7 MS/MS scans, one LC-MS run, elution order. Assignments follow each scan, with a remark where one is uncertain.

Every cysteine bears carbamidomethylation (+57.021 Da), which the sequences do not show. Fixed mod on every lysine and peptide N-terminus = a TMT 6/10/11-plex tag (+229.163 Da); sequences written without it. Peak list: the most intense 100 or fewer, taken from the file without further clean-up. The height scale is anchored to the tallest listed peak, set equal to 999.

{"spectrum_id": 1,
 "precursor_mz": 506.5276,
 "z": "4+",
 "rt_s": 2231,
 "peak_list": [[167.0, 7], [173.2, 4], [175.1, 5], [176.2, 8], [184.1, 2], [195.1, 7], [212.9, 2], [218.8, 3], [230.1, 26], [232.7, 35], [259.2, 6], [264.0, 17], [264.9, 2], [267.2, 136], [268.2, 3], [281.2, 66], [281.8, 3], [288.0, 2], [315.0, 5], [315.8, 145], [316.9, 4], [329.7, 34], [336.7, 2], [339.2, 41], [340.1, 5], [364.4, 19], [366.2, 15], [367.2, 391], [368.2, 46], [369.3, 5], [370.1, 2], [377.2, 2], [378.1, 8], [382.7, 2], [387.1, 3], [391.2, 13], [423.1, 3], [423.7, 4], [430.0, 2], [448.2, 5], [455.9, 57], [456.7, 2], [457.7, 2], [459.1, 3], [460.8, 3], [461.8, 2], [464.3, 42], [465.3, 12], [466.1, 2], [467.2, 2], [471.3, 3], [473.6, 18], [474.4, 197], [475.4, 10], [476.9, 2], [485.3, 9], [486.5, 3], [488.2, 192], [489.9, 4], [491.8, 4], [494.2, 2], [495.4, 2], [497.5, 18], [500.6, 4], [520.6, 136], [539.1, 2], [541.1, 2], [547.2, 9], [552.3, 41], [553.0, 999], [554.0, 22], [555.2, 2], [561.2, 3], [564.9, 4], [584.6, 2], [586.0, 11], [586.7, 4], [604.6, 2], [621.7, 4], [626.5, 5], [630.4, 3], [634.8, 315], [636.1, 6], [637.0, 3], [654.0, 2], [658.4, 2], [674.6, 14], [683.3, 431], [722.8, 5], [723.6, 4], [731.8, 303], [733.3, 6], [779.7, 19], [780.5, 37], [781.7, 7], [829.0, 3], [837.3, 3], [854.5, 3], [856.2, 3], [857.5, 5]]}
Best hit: HPPPPPFQN[+0.9840]QQRPPR (0.75); alternatively HPPPPPFQ[+0.9840]NQQRPPR (0.15)
The fragments leave the site open.
Precursor neutral mass: 2022.081 Da
Ion assignments (best match): b2++ = 232.7, b3++ = 281.2, b4++ = 329.7, a1 = 339.2, b1 = 367.2, b1 13C = 368.2, b2 = 464.3, b2 13C = 465.3, y12+++ = 488.2, y13+++ = 520.6, y14+++ = 553.0, y10++ = 634.8, y11++ = 683.3, y12++ = 731.8, y13++ = 780.5

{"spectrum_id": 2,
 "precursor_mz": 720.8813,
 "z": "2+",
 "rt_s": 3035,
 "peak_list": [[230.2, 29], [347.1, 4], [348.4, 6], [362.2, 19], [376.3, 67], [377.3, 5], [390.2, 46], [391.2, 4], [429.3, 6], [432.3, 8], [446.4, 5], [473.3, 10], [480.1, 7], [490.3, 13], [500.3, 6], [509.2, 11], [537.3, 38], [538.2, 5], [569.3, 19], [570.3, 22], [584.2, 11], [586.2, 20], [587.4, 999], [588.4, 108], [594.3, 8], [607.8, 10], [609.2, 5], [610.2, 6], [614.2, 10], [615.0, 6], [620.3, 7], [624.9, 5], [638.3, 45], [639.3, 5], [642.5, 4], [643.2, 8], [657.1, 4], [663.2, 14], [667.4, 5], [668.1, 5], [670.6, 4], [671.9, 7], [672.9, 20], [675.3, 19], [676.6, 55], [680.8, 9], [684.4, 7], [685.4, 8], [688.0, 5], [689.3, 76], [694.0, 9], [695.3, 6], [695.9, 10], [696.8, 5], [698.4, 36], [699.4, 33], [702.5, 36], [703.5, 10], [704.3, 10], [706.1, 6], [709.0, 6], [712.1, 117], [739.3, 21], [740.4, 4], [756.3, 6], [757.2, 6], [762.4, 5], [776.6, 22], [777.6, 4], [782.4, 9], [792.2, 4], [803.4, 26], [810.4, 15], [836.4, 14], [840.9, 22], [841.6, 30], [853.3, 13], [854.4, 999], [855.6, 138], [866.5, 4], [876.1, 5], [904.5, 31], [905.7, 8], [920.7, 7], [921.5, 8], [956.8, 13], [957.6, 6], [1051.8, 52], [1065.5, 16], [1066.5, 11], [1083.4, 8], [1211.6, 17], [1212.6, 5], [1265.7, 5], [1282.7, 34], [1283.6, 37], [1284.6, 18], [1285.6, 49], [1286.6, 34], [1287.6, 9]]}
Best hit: CFTTDPNK (0.99)
Calculated mass: 1439.7484 Da
Error: -0.3 ppm
Bond coverage: 6 of 7
Precursor neutral mass: 1439.748 Da
Order not shown by the fragments: P6-N7
Ion assignments: y1 = 376.3, y1 13C = 377.3, b1 = 390.2, b1 13C = 391.2, b2 = 537.3, b2 13C = 538.2, y3-NH3 = 570.3, y3 = 587.4, y3 13C = 588.4, b3 = 638.3, b3 13C = 639.3, y4 = 702.5, y4 13C = 703.5, parent-H2O++ = 712.1, b4 = 739.3, b4 13C = 740.4, y5 = 803.4, b5 = 854.4, b5 13C = 855.6, y6 = 904.5

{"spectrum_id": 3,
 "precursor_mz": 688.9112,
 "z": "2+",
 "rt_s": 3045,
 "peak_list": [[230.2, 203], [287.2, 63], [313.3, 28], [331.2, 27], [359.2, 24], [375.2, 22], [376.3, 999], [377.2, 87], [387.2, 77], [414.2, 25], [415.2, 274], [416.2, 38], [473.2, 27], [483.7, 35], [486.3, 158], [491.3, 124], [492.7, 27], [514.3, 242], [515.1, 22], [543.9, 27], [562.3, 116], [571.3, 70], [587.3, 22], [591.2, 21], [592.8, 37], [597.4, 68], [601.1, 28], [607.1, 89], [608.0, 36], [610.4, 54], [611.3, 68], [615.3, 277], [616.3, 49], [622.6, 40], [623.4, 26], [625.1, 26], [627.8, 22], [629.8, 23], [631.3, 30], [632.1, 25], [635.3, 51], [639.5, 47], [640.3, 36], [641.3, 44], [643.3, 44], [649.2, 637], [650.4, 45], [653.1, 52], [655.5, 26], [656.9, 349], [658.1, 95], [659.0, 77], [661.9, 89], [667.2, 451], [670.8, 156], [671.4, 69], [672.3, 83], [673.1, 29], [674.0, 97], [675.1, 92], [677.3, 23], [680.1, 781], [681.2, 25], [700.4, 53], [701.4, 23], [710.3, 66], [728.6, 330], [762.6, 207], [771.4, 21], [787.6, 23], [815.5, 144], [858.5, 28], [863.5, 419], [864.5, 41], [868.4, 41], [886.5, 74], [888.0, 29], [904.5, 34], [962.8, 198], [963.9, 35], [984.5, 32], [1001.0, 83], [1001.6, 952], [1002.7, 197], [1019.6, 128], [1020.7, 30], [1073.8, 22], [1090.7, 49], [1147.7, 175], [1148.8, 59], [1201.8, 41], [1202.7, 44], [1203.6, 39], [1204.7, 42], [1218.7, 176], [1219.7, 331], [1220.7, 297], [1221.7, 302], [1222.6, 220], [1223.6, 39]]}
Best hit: GQVTISADK (0.99)
Calculated mass: 1375.8077 Da
Error: +0.1 ppm
Bond coverage: 8 of 8
Precursor neutral mass: 1375.808 Da
Order not shown by the fragments: none
Ion assignments: b1 = 287.2, y1-NH3 = 359.2, y1 = 376.3, y1 13C = 377.2, a2 = 387.2, b2 = 415.2, b2 13C = 416.2, a3 = 486.3, y2 = 491.3, b3 = 514.3, y3 = 562.3, b4-H2O = 597.4, b4 = 615.3, b4 13C = 616.3, y4-H2O = 631.3, y4 = 649.2, y4 13C = 650.4, parent-H2O++ = 680.1, b5 = 728.6, y5 = 762.6, b6 = 815.5, y6 = 863.5, y6 13C = 864.5, b7-H2O = 868.4, b7 = 886.5, y7 = 962.8, y7 13C = 963.9, b8-NH3 = 984.5, b8 = 1001.6, b8 13C = 1002.7, y8 = 1090.7

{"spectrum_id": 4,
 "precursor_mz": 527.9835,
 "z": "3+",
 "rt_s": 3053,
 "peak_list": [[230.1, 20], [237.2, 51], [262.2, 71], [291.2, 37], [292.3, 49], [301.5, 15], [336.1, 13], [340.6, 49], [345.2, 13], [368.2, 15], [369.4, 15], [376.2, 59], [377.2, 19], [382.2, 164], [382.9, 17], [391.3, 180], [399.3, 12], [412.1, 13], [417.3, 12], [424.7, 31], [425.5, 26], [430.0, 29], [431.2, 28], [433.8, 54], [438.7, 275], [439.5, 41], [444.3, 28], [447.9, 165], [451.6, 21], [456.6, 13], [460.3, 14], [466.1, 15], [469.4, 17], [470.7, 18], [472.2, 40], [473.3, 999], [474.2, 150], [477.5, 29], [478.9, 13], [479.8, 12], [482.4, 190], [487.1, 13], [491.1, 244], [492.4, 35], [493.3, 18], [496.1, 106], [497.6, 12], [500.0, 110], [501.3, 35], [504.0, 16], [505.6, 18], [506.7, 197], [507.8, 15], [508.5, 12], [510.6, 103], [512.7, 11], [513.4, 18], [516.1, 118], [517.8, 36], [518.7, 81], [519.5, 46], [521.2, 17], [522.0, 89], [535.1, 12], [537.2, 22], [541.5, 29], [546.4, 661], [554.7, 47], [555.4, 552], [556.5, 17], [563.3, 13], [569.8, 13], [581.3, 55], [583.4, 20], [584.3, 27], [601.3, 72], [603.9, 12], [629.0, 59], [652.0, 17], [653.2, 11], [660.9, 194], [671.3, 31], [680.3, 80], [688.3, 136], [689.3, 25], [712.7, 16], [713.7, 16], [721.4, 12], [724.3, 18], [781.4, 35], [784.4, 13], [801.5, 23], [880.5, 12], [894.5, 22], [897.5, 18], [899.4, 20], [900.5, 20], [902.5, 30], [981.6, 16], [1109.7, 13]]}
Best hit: VN[+0.9840]HVTLSQPK (0.98)
Calculated mass: 1580.9292 Da
Error: -0.3 ppm
Bond coverage: 8 of 9
Precursor neutral mass: 1580.929 Da
Order not shown by the fragments: V1-N2
Ion assignments: y2++ = 237.2, b3++ = 291.2, b4++ = 340.6, y1 = 376.2, y1 13C = 377.2, b5-H2O++ = 382.2, b5++ = 391.3, b6-H2O++ = 438.7, b2 = 444.3, b6++ = 447.9, y2 = 473.3, y2 13C = 474.2, b7-H2O++ = 482.4, b7++ = 491.1, y7++ = 501.3, parent-H2O+++ = 522.0, b8-H2O++ = 546.4, b8++ = 555.4, b3 = 581.3, y3-NH3 = 584.3, y3 = 601.3, b4 = 680.3, y4 = 688.3, y4 13C = 689.3, b5 = 781.4, y5 = 801.5, b6 = 894.5, y6 = 902.5

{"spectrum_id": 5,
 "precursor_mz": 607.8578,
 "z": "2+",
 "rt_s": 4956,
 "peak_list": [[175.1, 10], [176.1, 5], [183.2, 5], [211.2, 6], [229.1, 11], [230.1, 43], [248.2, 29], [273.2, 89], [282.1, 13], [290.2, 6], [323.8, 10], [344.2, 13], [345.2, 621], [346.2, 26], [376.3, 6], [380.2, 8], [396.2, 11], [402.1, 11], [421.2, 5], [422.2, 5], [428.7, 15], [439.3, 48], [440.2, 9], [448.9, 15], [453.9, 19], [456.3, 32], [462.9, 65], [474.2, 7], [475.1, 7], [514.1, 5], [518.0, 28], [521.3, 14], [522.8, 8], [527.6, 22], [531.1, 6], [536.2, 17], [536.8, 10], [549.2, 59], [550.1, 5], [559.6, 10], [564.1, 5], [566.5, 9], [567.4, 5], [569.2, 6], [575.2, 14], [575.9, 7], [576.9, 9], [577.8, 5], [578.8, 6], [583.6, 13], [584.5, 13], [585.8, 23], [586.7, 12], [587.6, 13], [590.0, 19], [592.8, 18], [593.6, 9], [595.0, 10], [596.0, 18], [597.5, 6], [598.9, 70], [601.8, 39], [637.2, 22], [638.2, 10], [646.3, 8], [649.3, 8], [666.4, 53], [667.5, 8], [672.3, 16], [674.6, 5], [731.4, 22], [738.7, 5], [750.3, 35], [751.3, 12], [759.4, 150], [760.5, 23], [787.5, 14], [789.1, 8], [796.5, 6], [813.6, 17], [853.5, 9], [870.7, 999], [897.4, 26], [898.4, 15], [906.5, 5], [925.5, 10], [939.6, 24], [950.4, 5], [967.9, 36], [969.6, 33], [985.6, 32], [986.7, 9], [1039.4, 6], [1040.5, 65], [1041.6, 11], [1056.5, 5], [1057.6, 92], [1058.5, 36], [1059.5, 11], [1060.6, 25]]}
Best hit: N[+0.9840]GFPLPLAR (0.99)
Calculated mass: 1213.7022 Da
Error: -0.9 ppm
Bond coverage: 5 of 8
Precursor neutral mass: 1213.701 Da
Order not shown by the fragments: G2-F3, P4-L5, P6-L7
Ion assignments: b1 = 345.2, y4-NH3 = 439.3, y4-NH3 13C = 440.2, y4 = 456.3, b3 = 549.2, b3 13C = 550.1, parent-H2O++ = 598.9, y6 = 666.4, y6 13C = 667.5, a5 = 731.4, b5 = 759.4, b5 13C = 760.5, y8 = 870.7, b7 = 969.6, b8 = 1040.5, b8 13C = 1041.6

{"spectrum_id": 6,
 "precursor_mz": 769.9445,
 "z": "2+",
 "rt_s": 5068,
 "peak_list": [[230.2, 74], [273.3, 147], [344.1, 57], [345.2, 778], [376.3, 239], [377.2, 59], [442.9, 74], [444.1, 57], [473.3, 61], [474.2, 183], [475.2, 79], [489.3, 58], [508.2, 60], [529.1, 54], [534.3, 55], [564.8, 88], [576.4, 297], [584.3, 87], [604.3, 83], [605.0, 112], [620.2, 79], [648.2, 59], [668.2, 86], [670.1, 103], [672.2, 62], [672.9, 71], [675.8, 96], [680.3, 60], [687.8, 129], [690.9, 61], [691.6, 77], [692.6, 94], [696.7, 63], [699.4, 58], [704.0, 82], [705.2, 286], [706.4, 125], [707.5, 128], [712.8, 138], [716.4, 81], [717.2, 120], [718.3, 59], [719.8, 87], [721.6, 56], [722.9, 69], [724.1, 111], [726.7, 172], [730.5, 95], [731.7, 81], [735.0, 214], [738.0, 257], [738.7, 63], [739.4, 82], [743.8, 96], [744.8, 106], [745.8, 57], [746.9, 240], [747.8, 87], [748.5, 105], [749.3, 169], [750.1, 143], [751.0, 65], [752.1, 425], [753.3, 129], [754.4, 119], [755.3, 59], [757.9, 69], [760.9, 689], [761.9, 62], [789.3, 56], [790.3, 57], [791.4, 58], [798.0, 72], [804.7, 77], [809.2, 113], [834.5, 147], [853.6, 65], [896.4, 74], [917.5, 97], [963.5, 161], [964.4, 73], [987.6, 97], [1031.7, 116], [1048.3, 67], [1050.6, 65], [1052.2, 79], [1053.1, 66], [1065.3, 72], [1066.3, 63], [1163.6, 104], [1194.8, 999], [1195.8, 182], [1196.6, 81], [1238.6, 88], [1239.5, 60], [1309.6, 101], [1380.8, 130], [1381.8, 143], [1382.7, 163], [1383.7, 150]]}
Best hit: N[+0.9840]YNLVESLK (0.95)
Calculated mass: 1537.8758 Da
Error: -0.8 ppm
Bond coverage: 7 of 8
Precursor neutral mass: 1537.874 Da
Order not shown by the fragments: L4-V5
Ion assignments: b1 = 345.2, y1 = 376.3, y1 13C = 377.2, y2 = 489.3, b2 = 508.2, y3 = 576.4, b3-H2O = 604.3, parent-H2O++ = 760.9, b5 = 834.5, y6 = 917.5, b6 = 963.5, b6 13C = 964.4, y7 = 1031.7, b7 = 1050.6, b8 = 1163.6, y8 = 1194.8, y8 13C = 1195.8

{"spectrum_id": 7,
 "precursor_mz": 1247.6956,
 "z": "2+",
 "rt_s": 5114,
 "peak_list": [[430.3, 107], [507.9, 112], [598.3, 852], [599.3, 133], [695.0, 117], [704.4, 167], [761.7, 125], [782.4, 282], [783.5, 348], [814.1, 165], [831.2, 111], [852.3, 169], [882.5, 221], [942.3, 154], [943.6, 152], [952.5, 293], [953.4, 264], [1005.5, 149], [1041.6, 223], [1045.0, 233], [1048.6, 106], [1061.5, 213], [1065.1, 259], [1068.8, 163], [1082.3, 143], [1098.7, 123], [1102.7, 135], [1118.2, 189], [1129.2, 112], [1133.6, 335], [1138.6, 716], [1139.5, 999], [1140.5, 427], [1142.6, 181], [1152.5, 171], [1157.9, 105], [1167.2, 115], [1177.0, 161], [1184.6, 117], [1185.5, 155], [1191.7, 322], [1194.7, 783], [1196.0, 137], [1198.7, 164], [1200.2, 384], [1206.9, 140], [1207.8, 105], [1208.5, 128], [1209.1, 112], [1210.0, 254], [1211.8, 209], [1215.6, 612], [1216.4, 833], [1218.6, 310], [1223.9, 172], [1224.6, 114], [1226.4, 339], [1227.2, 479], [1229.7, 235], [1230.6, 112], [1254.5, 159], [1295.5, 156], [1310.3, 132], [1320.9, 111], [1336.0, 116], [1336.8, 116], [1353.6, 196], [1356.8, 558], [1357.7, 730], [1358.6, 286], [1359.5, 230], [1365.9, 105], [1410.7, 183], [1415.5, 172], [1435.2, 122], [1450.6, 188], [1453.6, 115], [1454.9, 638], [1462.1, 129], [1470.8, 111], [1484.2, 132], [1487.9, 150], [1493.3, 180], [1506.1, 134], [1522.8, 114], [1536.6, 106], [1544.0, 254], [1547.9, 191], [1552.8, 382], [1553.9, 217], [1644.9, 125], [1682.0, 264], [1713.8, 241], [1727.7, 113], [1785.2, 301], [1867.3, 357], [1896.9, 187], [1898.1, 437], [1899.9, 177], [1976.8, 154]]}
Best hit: SLAQGQQVTVDGEAVALPVAVGR (0.90)
Calculated mass: 2493.3754 Da
Error: +0.5 ppm
Bond coverage: 8 of 22
Precursor neutral mass: 2493.377 Da
Order not shown by the fragments: S1-L2, A3-Q7, V10-D11, G12-E13, A14-V15, A16-L17, P18-R23
Ion assignments: b2 = 430.3, y6 = 598.3, y6 13C = 599.3, y8 = 782.4, y10 = 952.5, b8 = 1041.6, y12 = 1138.6, b9 = 1142.6, b10-NH3 = 1224.6, b11 = 1356.8, y15 = 1453.6, y16 = 1552.8, y16 13C = 1553.9, b17 = 1896.9

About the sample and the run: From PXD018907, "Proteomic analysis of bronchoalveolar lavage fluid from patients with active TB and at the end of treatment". The sample under study is from Homo sapiens. Recorded for this sample: material: bronchoalveolar lavage fluid supernatant; mixed groups: active TB pretreatment and end of treatment in one TMT set; extract: albumin and IgG depleted, C18 StageTip fractionated peptides; fraction: fraction 4. The protease here was trypsin. Instrument and fragmentation method: Orbitrap Fusion Lumos, CID. Expect fragment mass errors of up to 0.5 m/z.